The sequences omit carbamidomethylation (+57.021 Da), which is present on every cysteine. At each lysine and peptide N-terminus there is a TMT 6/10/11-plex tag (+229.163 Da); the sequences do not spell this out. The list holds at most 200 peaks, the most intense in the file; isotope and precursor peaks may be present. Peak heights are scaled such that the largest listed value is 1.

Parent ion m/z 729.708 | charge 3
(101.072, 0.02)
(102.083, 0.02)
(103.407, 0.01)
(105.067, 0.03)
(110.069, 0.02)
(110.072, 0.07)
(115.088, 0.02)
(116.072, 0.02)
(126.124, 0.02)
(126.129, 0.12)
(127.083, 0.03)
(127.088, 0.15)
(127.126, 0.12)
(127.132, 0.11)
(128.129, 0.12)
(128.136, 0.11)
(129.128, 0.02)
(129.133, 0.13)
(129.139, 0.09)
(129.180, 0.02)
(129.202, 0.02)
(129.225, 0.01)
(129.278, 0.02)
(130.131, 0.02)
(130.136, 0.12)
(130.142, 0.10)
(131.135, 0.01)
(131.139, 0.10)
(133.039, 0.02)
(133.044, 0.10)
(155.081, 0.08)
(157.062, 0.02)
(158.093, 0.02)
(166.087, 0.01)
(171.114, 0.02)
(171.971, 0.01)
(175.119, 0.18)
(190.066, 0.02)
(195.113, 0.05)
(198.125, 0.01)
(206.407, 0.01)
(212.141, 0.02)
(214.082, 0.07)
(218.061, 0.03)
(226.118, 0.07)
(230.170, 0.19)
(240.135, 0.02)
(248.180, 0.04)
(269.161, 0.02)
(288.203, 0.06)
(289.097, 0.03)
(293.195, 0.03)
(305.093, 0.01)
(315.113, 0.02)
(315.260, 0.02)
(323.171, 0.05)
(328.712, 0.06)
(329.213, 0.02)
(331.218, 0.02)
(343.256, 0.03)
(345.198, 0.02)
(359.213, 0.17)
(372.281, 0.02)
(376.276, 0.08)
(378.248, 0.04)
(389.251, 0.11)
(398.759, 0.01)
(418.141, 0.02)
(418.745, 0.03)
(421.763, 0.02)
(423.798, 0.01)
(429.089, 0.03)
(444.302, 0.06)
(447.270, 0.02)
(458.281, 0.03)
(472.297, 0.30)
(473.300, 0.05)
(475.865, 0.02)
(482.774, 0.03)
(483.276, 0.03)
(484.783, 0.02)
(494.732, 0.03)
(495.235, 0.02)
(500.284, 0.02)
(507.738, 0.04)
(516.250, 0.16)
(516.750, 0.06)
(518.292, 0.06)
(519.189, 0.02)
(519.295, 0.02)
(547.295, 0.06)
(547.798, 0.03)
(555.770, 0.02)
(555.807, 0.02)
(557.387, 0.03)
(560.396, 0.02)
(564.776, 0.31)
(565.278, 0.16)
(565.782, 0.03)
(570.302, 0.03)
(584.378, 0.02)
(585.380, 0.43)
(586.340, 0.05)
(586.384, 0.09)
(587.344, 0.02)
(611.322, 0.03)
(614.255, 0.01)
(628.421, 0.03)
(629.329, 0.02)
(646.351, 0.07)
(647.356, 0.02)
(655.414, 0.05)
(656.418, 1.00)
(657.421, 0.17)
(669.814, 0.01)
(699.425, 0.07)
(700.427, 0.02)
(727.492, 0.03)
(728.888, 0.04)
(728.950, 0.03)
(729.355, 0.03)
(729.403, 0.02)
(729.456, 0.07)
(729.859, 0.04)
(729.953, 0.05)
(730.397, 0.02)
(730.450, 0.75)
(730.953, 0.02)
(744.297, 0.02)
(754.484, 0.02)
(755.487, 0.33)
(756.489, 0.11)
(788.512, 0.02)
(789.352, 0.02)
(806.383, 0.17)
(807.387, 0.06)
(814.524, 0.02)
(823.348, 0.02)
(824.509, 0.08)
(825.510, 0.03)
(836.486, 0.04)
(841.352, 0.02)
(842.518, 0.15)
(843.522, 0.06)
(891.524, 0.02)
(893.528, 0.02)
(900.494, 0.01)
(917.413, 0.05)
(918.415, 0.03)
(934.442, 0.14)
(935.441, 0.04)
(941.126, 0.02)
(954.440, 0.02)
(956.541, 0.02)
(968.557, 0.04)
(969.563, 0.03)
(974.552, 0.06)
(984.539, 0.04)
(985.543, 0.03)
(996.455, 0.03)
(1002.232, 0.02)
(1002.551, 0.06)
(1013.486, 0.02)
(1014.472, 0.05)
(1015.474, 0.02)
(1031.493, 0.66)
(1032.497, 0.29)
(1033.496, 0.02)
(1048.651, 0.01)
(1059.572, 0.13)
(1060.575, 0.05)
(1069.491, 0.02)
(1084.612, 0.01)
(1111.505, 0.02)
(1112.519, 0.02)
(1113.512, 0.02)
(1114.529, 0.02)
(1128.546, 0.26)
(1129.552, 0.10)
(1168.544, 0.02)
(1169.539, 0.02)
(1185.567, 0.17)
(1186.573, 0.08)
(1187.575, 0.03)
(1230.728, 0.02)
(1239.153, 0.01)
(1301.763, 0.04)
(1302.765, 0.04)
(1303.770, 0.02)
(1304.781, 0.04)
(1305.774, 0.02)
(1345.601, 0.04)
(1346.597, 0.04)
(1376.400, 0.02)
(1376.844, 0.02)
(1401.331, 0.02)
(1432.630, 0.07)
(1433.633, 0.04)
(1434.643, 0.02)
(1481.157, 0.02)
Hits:
#1 EIIAVSCGPPQCQETIR (confidence 99%)
Modified residues: only the fixed ones
Calculated mass: 2186.1027 Da
Share of listed intensity explained: 74%
From protein: Electron transfer flavoprotein subunit beta (Etfb, Q68FU3)
Species: Rattus norvegicus
Measured neutral mass: 2186.102 Da
Peak assignments: b4 at 656.418, y8 at 1031.493, b3 at 585.380, b5 at 755.487, y9^2+ at 564.776, b2 at 472.297, y8 M+1 at 1032.497, y9 at 1128.546, intact tag at 230.170, y1 at 175.119, y10 at 1185.567, y6 at 806.383, b4 M+1 at 657.421, b1 at 359.213, y9^2+ M+1 at 565.278, y8^2+ at 516.250, internal GP-CO at 127.088, b6 at 842.518, y7 at 934.442, b8 at 1059.572, tag reporter at 129.133, tag reporter at 130.136, tag reporter at 127.126, tag reporter at 126.129, tag reporter at 128.129, b5 M+1 at 756.489, tag reporter at 128.136, y3 at 389.251, tag reporter at 127.132, y9 M+1 at 1129.552, tag reporter at 130.142, tag reporter at 131.139, C(cam) immonium at 133.044, tag reporter at 129.139, b3 M+1 at 586.384, b6-H2O at 824.509, internal GP at 155.081, y10 M+1 at 1186.573, y12 at 1432.630, y5 at 646.351, internal PQ at 226.118, y6 M+1 at 807.387, y8^2+ M+1 at 516.750, a2 at 444.302, y2 at 288.203, a7 at 974.552, b6 M+1 at 843.522, b7 at 1002.551, y4 at 518.292, y7-NH3 at 917.413, y8-NH3 at 1014.472, b8 M+1 at 1060.575, internal PPQ at 323.171, b2 M+1 at 473.300, internal PP at 195.113, y7 M+1 at 935.441, y12 M+1 at 1433.633, b7-H2O at 984.539, y11 M+1 at 1346.597, y11 at 1345.601, y8-NH3^2+ at 507.738, a4 at 628.421, a5 at 727.492, b6-H2O M+1 at 825.510, y7-NH3 M+1 at 918.415, internal QC at 289.097, y9^2+ M+2 at 565.782, a3 at 557.387, internal CG at 218.061, y10 M+2 at 1187.575, b7-H2O M+1 at 985.543, Q immonium at 101.072, tag reporter at 130.131, tag reporter at 129.128, internal PQCQET at 744.297, y4 M+1 at 519.295, internal CQE at 418.141, y8-H2O at 1013.486, a6 at 814.524, y5 M+1 at 647.356, internal AV at 171.114, y10-NH3 M+1 at 1169.539, tag reporter at 126.124, y4-H2O at 500.284, y8 M+2 at 1033.496, internal CGP at 315.113, y5-NH3 at 629.329, y10-NH3 at 1168.544, y1-NH3 at 158.093, internal CG-CO at 190.066, y8-NH3 M+1 at 1015.474, y6-NH3 at 789.352, a1 at 331.218, internal CQET at 519.189, y9-H2O^2+ at 555.770, y12 M+2 at 1434.643, internal PQ-CO at 198.125, tag reporter at 131.135, internal SCG at 305.093

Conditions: The sample material stems from Rattus norvegicus. Sample details: strain: INS-1E; material: cell lysate; medium: Krebs-Ringer bicarbonate HEPES buffer; multiplexed conditions: high glucose 16.7 mM and low glucose 2.5 mM at 5, 30 and 60 min. Proteolysis was carried out with trypsin. Spectra from LTQ Orbitrap Elite.